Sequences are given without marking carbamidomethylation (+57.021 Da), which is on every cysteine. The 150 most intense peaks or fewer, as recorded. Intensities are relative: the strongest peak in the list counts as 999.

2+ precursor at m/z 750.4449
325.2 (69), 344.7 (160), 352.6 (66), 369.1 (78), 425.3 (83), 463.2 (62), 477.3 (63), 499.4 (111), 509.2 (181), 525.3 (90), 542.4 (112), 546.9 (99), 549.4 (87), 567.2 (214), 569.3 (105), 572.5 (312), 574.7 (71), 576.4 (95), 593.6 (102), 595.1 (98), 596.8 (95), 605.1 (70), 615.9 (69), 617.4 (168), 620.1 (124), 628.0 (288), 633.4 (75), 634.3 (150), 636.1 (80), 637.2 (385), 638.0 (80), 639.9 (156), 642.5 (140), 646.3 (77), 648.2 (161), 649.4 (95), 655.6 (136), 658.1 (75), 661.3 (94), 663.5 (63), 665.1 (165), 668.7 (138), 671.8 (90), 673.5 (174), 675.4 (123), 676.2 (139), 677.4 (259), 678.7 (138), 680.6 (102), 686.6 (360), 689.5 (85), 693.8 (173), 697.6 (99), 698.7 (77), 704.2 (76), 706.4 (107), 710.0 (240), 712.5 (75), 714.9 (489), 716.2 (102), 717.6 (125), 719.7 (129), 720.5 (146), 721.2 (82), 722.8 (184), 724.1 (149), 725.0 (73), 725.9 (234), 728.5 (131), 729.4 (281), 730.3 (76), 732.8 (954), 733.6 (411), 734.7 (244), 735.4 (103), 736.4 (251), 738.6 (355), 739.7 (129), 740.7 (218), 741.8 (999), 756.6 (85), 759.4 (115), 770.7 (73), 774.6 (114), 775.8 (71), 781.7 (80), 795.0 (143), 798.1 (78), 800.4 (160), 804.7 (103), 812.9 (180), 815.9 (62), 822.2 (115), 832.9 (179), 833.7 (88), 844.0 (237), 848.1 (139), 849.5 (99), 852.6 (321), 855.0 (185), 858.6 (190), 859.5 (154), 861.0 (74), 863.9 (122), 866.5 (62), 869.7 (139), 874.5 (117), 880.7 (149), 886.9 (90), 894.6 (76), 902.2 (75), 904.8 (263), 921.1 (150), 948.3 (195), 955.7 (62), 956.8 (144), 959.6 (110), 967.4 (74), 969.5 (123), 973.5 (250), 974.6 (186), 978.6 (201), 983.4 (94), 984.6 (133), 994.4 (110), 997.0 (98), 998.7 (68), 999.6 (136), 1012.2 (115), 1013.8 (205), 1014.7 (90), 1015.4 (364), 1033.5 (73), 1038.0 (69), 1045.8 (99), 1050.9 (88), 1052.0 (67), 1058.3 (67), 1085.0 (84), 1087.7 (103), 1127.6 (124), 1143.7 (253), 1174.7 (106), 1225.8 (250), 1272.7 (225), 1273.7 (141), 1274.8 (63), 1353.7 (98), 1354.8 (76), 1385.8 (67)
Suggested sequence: NIEGIDKLTQLKK, very high
Mods: none; Chemical formula: C66H118N18O21; Matched intensity: 19%; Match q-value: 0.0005; Neutral mass: 1498.875 Da; Residues the ladder does not order: G4-I5, K7-L8, Q10-L11
Fragment assignments: 499.4 a(5) or y(4)-NH3, 509.2 b(5)-H2O, 572.5 y(10)^2, 617.4 y(5), 637.2 y(11)^2, 712.5 y(6)-H2O, 741.8 parent-H2O^2, 858.6 y(7), 866.5 b(8)-NH3, 955.7 y(8)-H2O, 967.4 b(9)-NH3, 973.5 y(8), 974.6 y(8)+i, 984.6 b(9), 1143.7 y(10), 1225.8 b(11), 1272.7 y(11), 1273.7 y(11)+i, 1353.7 b(12), 1354.8 b(12)+i, 1385.8 y(12)

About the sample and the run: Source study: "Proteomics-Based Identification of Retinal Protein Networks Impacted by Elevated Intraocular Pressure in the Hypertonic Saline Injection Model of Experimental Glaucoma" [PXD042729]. Source species: Rattus norvegicus. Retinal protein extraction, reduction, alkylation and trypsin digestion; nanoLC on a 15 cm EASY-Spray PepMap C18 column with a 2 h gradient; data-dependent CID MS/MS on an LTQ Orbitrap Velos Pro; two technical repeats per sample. Experimental condition: strain: Brown Norway; material: retina; health: ocular hypertension; treatment: hypertonic saline episcleral vein injection; time: 3 weeks after ocular hypertension. Protease for the digest: trypsin. Instrument: LTQ Orbitrap Velos. Fragments were measured at unit resolution, so match them within 0.5 m/z.